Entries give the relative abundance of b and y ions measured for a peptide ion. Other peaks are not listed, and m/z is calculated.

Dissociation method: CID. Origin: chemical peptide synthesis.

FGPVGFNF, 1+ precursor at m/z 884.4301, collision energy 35
[280.13, 2] y2, [302.15, 2] b3, [401.22, 13] b4, [427.20, 1] y3, [458.24, 18] b5,
[484.22, 6] y4, [583.29, 2] y5, [605.31, 70] b6, [680.34, 100] y6, [719.35, 26] b7,
[737.36, 10] y7

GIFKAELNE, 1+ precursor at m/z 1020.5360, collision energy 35
[318.18, 2] b3, [446.28, 5] b4, [517.31, 26] b5, [575.27, 3] y5, [646.36, 39] b6,
[703.36, 25] y6, [759.44, 100] b7, [850.43, 33] y7, [873.48, 50] b8, [963.51, 12] y8

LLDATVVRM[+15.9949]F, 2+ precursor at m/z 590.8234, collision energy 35
[227.18, 10] b2, [313.12, 13] y2, [334.18, 1] y5^2+, [342.20, 11] b3, [384.71, 2] y6^2+,
[413.24, 10] b4, [420.23, 1] y7^2+, [434.77, 3] b8^2+, [469.22, 39] y3, [477.74, 9] y8^2+,
[508.28, 42] b9^2+, [514.29, 18] b5, [534.28, 11] y9^2+, [568.29, 100] y4, [613.36, 19] b6,
[667.36, 28] y5, [712.42, 17] b7, [768.41, 23] y6, [839.44, 10] y7, [868.53, 19] b8,
[954.47, 38] y8, [1015.56, 2] b9

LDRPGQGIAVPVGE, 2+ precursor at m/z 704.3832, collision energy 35
[385.22, 2] b3, [401.20, 56] y4, [500.27, 5] y5, [504.29, 3] b10^2+, [552.81, 7] b11^2+,
[571.31, 2] y6, [602.35, 13] b12^2+, [630.86, 6] b13^2+, [667.35, 2] b6, [837.46, 7] b8,
[908.49, 8] b9, [1007.56, 100] b10, [1023.55, 4] y11

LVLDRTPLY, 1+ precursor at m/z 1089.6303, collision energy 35
[392.22, 5] y3, [441.27, 3] b4, [493.27, 4] y4, [597.37, 43] b5, [649.37, 100] y5,
[698.42, 27] b6, [764.39, 9] y6, [795.47, 14] b7, [877.48, 4] y7, [908.56, 54] b8,
[976.55, 2] y8

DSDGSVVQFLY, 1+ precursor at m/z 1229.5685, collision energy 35
[375.11, 2] b4, [442.23, 1] y3, [561.22, 3] b6, [570.29, 10] y4, [660.28, 9] b7,
[669.36, 7] y5, [768.43, 1] y6, [788.34, 10] b8, [912.48, 1] y8, [935.41, 45] b9,
[1027.51, 2] y9, [1048.49, 100] b10, [1114.54, 1] y10